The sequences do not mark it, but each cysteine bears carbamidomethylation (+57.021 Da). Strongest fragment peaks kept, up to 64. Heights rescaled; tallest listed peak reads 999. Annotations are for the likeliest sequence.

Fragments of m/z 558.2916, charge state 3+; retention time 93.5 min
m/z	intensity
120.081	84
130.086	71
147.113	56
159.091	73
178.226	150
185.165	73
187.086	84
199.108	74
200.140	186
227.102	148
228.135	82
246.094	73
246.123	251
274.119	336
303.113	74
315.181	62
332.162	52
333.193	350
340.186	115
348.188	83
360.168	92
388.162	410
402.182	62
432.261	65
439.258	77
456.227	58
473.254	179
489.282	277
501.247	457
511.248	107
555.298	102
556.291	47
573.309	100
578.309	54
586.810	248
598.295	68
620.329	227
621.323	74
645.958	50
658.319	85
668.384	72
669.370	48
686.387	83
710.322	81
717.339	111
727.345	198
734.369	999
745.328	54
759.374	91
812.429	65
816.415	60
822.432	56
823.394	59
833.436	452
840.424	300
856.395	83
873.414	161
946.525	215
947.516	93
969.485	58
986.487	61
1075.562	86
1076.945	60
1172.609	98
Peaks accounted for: 734.369 y6; 501.247 b4; 833.436 y7; 388.162 b3; 333.193 y2; 274.119 b2; 840.424 b7; 489.282 y4; 246.123 a2; 586.810 y10++; 620.329 y5; 946.525 y8; 727.345 b6; 200.140 NI-CO internal; 473.254 a4; 227.102 PE internal; 340.186 IPE internal; 717.339 y6-NH3; 1172.609 y10; 360.168 a3; 1075.562 y9; 228.135 NI internal; 710.322 b6-NH3; 439.258 PELV internal; 303.113 NMG internal; 199.108 PE-CO internal; 159.091 W immonium; 130.086 y1-NH3; 598.295 b5; 432.261 y3; 812.429 a7; 402.182 VNMG internal; 315.181 y2-H2O; 816.415 y7-NH3; 823.394 b7-NH3; 147.113 y1
Proposed peptides:
  SWNIPELVNMGVWK	secure
Formula: C78H117N19O20S
Error: +5.2 ppm
Bond coverage: 12 of 13
From protein: Complement C3 (C3, Q2UVX4)
Cleavage: one end was not made by the enzyme

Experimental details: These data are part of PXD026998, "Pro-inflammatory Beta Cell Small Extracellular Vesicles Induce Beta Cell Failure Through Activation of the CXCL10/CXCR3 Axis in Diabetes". The sample derives from Mus musculus. The sample: strain: MIN6; material: small extracellular vesicles from beta cells. The digest was prepared with trypsin. Acquired on Orbitrap Fusion Lumos with HCD.